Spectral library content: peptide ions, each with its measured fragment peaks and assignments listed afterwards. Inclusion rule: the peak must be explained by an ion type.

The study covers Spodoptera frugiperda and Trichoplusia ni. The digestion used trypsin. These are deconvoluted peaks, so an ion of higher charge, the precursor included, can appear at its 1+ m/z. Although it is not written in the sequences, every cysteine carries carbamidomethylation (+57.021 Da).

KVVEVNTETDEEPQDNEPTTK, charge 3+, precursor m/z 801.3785
  129.1024(13) = y1-H2O
  130.0864(3) = y1-NH3
  147.1129(7) = y1
  198.1232(3) = internal PQ-CO
  213.0874(2) = internal TE-H2O
  216.0984(3) = internal NT
  217.0821(7) = internal TD
  226.1187(10) = internal PQ
  229.1182(3) = internal VE
  231.0977(4) = internal TE
  241.0821(4) = internal EE-H2O
  245.0766(6) = internal DE
  248.1608(7) = y2
  259.0928(6) = internal EE
  327.2389(5) = b3
  328.1118(2) = internal ETD-H2O
  328.1867(3) = internal VVE
  341.1467(7) = internal PQD
  346.1250(4) = internal ETD
  349.2082(2) = y3
  428.2467(5) = y4-H2O
  446.2615(33) = y4
  456.2837(3) = b4
  527.3552(3) = a5
  555.3502(10) = b5
  557.2896(3) = y5-H2O
  575.3046(3) = y5
  584.2308(10) = internal PQDNE
  669.3925(4) = b6
  689.3488(8) = y6
  770.4421(4) = b7
  804.3736(17) = y7
  881.4683(2) = b8-H2O
  899.4906(7) = b8
  915.4020(6) = y8-NH3
  932.4313(9) = y8
  1000.5339(3) = b9
  1011.4708(3) = y9-H2O
  1012.4587(12) = y9-NH3
  1029.4854(100) = y9
  1115.5565(10) = b10
  1158.5364(2) = y10
  1244.6024(6) = b11
  1373.6401(7) = b12
Probability: 99%

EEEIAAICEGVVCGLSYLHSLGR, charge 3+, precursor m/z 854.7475
  110.0712(13) = immonium H
  133.0429(19) = immonium C(cam)
  136.0757(21) = immonium Y
  175.1187(27) = y1
  231.0972(19) = a2
  232.1397(19) = y2
  241.0816(47) = b2-H2O
  256.1653(15) = internal IAA
  259.0914(27) = b2
  347.1024(26) = internal CEG
  370.1251(27) = b3-H2O
  388.1343(28) = b3
  418.1738(12) = internal CGLS
  432.2562(24) = y4
  446.1727(17) = internal CEGV
  483.2084(20) = b4-H2O
  554.2421(13) = b5-H2O
  569.3162(21) = y5
  682.3983(12) = y6
  932.4952(31) = y8
  1102.6061(30) = y10
  1262.6290(100) = y11
  1361.7024(76) = y12
  1517.7852(25) = y14
Probability: 99%

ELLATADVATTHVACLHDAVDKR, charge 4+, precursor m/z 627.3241
  110.0717(28) = immonium H
  175.1191(41) = y1
  215.1391(71) = a2
  225.1232(10) = b2-H2O
  243.1340(30) = b2
  288.1193(22) = internal TAD
  303.2139(100) = y2
  338.2082(21) = b3-H2O
  359.1566(7) = internal ATAD
  588.3474(11) = y5
  703.3724(13) = y6
  1113.5490(11) = y9
  1184.5872(23) = y10
  1283.6531(18) = y11
  1420.7129(24) = y12
  1521.7582(14) = y13
  1622.8080(25) = y14
  1693.8431(34) = y15
  1907.9489(18) = y17
  1978.9821(15) = y18
Probability: 99%

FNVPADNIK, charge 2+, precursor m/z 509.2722
  120.0810(100) = immonium F
  129.1023(15) = y1-H2O
  130.0863(12) = y1-NH3
  141.1021(7) = internal PA-CO
  147.1128(18) = y1
  169.0972(10) = internal PA
  230.0773(5) = internal DN
  234.1237(14) = a2
  245.0920(25) = b2-NH3
  262.1176(94) = b2
  284.1239(27) = internal PAD
  301.1141(4) = internal ADN
  343.1600(4) = internal DNI
  374.2394(9) = y3
  398.1665(30) = internal PADN
  489.2668(8) = y4
  511.2507(15) = internal PADNI
  560.3035(11) = y5
  640.3296(4) = y6-NH3
  657.3562(63) = y6
  756.4246(7) = y7
Probability: 99%

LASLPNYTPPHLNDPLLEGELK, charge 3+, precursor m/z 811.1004
  110.0715(10) = immonium H
  129.1022(14) = y1-H2O
  130.0863(8) = y1-NH3
  136.0756(9) = immonium Y
  147.1127(17) = y1
  157.1334(24) = a2
  159.0764(5) = internal AS
  173.1284(14) = internal SL-CO
  184.1080(5) = internal PN-CO
  185.1283(49) = b2
  201.1235(4) = internal SL
  212.1028(37) = internal PN
  228.1338(5) = internal LN
  235.1194(6) = internal PH
  250.1186(6) = internal NY-CO
  254.1497(66) = b3-H2O
  260.1967(17) = y2
  272.1602(56) = b3
  278.1132(8) = internal NY
  325.1866(16) = internal LPN
  367.2342(8) = b4-H2O
  375.1658(20) = internal PNY
  446.2610(16) = y4
  476.2141(11) = internal PNYT
  575.3095(8) = y5
  674.3254(23) = internal PPHLND
  898.5233(42) = y8
  1127.5938(15) = y10
  1240.6725(7) = y11
  1377.7393(22) = y12
  1474.7911(19) = y13
  1571.8405(100) = y14
  1672.8933(7) = y15
  1950.0070(5) = y17
  2047.0507(16) = y18
Probability: 99%

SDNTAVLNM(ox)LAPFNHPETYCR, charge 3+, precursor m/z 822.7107
  110.0716(8) = immonium H
  120.0810(7) = immonium F
  136.0757(5) = immonium Y
  175.1192(9) = y1
  185.1285(4) = internal LA
  198.0873(6) = internal NT-H2O
  203.0664(7) = b2
  216.0980(11) = internal NT
  228.1344(5) = internal LN
  230.0776(5) = internal DN
  254.1499(4) = internal TAV-H2O
  261.1269(4) = internal M(ox)L
  262.0855(13) = internal NM(ox)
  272.1599(4) = internal TAV
  287.1355(4) = internal NTA
  317.1100(5) = b3
  359.1723(4) = internal PFN
  375.1687(15) = internal LNM(ox)
  400.1438(10) = b4-H2O
  418.1578(7) = b4
  446.2067(5) = internal NM(ox)LA
  471.1823(10) = b5-H2O
  472.1703(5) = b5-NH3
  489.1931(6) = b5
  496.2314(5) = internal PFNH
  498.2143(4) = y3
  570.2492(3) = b6-H2O
  588.2607(3) = b6
  599.2599(6) = y4
  825.3554(50) = y6
  962.4149(12) = b9
  1076.4578(7) = y8
  1223.5295(5) = y9
  1303.5559(5) = y10-NH3
  1320.5789(100) = y10
  1374.6011(5) = y11-NH3
  1391.6154(29) = y11
  1504.7017(9) = b14
  1701.7802(4) = y14-CH4SO
  1814.8677(6) = y15-CH4SO
  1878.8611(5) = y15
Probability: 99%